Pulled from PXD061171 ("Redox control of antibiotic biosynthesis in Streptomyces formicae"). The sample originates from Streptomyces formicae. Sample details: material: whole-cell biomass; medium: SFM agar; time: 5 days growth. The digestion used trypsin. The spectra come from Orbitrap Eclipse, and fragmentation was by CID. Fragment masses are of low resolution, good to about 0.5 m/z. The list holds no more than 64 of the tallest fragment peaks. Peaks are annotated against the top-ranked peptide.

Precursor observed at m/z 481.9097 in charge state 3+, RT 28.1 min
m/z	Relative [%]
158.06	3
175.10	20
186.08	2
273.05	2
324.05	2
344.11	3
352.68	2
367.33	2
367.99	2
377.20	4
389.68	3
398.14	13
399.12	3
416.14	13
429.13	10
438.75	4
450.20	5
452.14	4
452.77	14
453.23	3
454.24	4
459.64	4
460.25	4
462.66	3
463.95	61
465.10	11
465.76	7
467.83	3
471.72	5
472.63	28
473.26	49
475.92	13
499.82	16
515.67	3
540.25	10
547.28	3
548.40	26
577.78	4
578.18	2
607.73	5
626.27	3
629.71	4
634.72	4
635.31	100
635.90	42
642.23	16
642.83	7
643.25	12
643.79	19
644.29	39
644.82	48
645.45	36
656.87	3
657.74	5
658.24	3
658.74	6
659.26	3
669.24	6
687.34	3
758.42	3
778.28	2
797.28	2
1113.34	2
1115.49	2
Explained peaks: 175.10 (y1) | 377.20 (y3) | 540.25 (y4) | 669.24 (y5) | 797.28 (y7) | 463.95 (y8++) | 452.77 (b6++) | 577.78 (b8++) | 635.31 (b9++) | 158.06 (y1-NH3) | 687.34 (b4-NH3) | 475.92 (precursor-H2O+++)
Interpretation: [+304.2071]-GREGAEYSDR
Confidence in the match: 0.99
Modified residues: a TMTpro tag on the N-terminus
Calculated monoisotopic mass: 1442.7075 Da
Precursor mass error: -0.1 ppm
Intensity explained: 32%
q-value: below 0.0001
From protein: Putative integral membrane protein (KY5_4295c, A0A291QCX0)
Species: Streptomyces formicae
Precursor neutral mass: 1442.707 Da
Residues whose order the peaks leave open: G1-R2, G4-A5